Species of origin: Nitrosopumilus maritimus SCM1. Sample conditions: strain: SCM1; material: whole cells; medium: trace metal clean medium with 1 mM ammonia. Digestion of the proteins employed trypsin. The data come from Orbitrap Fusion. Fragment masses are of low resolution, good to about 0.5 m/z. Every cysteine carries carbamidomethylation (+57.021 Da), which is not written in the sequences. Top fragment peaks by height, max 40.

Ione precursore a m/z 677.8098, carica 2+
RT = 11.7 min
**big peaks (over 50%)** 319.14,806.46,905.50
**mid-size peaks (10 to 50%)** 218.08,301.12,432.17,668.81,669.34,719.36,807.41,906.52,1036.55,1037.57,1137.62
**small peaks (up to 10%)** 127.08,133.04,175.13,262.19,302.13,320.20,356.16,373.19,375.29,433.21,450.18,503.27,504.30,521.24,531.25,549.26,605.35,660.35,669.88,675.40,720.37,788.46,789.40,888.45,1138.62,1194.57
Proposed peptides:
  CGTMVSNTELSR (very strong)
PTMs: only the fixed ones
Cleavages seen: 11 of 11
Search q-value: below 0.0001
Source protein: DNA-directed RNA polymerase subunit Rpo12 (rpo12, A9A3J6)
Position in protein: 29-40
Protein's organism: Nitrosopumilus maritimus
Order not fixed by the main ion series: none
Peak annotations: 806.46 y7 | 905.50 y8 | 319.14 b3 | 807.41 y7 M+1 | 1036.55 y9 | 906.52 y8 M+1 | 1037.57 y9 M+1 | 218.08 b2 | 1137.62 y10 | 301.12 b3-H2O | 719.36 y6 | 668.81 p-H2O++ | 432.17 b4-H2O | 450.18 b4 | 605.35 y5 | 1138.62 y10 M+1 | 504.30 y4 | 375.29 y3 | 262.19 y2 | 521.24 a5 | 1194.57 y11 | 175.13 y1 | 133.04 a1 | 531.25 b5-H2O | 789.40 y7-NH3 | 549.26 b5 | 720.37 y6 M+1 | 888.45 y8-NH3 | 788.46 y7-H2O